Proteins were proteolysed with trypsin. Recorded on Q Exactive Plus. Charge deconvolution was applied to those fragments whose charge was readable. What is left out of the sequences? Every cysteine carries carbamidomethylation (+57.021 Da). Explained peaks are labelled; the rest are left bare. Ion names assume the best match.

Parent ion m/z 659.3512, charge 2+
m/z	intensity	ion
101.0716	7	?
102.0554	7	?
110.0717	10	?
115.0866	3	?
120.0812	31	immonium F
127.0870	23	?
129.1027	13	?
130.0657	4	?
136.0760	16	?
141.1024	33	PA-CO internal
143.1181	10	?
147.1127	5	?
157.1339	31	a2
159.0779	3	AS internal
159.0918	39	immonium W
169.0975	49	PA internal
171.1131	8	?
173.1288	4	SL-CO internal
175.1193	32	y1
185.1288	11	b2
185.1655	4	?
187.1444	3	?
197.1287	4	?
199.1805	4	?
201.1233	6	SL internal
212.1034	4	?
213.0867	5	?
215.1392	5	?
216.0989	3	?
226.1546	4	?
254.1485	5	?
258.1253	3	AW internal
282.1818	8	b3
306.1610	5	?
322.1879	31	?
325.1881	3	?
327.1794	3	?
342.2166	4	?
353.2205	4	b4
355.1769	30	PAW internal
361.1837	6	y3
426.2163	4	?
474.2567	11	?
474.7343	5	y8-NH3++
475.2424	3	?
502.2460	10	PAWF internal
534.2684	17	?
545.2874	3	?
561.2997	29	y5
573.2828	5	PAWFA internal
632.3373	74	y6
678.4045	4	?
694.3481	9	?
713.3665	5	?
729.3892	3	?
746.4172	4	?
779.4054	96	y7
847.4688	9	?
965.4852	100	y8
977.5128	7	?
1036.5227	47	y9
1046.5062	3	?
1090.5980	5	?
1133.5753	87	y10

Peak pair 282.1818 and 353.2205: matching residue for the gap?
The gap amounts to 71.0387; the matching residue is alanine (A) at residue mass 71.0371.

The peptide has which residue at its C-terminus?
The residue is arginine (R).

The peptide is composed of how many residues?
Its length is 12 residues.

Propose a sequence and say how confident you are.
ALPAWFASLADR
Conf.: firm

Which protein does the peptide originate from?
Beta-lactamase regulator AmpE (ampE, A0A7H8UA07), residues 217 to 228 (not unique: other genes encoding it, 2).

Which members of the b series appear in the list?
b2, b3 and b4.

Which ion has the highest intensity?
The peak at m/z 965.4852 is the ion y8, which here means the last 8 residues (WFASLADR), charge 1+.

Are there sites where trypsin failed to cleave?
Count: 0.